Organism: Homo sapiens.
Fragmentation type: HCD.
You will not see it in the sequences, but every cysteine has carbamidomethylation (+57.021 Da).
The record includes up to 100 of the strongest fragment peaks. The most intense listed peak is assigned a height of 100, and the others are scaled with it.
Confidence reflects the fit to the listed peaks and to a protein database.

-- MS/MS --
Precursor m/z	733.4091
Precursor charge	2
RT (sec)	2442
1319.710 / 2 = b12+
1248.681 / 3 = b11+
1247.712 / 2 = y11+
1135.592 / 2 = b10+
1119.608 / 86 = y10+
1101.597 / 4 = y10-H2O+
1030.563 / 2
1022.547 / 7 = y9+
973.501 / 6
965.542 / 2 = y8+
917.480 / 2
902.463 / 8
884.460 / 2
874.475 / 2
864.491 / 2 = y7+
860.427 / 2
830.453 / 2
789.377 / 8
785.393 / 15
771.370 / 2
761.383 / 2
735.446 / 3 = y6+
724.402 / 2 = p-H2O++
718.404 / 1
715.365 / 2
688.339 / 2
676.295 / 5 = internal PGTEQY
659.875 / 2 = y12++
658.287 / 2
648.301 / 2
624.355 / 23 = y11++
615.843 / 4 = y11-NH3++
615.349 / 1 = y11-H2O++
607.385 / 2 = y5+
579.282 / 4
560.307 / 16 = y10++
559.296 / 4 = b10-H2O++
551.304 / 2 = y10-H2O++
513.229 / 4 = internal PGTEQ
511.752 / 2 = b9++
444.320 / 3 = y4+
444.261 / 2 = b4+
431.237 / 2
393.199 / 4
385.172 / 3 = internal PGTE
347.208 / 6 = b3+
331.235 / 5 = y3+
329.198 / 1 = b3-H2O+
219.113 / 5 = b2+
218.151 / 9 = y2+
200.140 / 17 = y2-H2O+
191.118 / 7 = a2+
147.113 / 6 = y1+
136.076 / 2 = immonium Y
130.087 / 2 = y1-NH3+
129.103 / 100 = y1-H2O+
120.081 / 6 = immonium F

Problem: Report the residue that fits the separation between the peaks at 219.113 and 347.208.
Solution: The gap equals 128.095 and corresponds to lysine (K), which has a residue mass of 128.095.

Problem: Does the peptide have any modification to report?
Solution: No, none.

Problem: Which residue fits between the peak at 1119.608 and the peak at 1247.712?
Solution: The difference is 128.104, which corresponds to lysine (K), residue mass 128.095.

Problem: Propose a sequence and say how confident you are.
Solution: FAKPGTEQYLLAK
ID confidence: 99%

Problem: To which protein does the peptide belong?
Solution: Sorting nexin-9 (SNX9, Q9Y5X1), residues 211 to 223.

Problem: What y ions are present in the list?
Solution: y1, y2, y3, y4, y5, y6, y7, y8, y9, y10, y11 and y12.

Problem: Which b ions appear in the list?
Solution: b2, b3, b4, b9, b10, b11 and b12.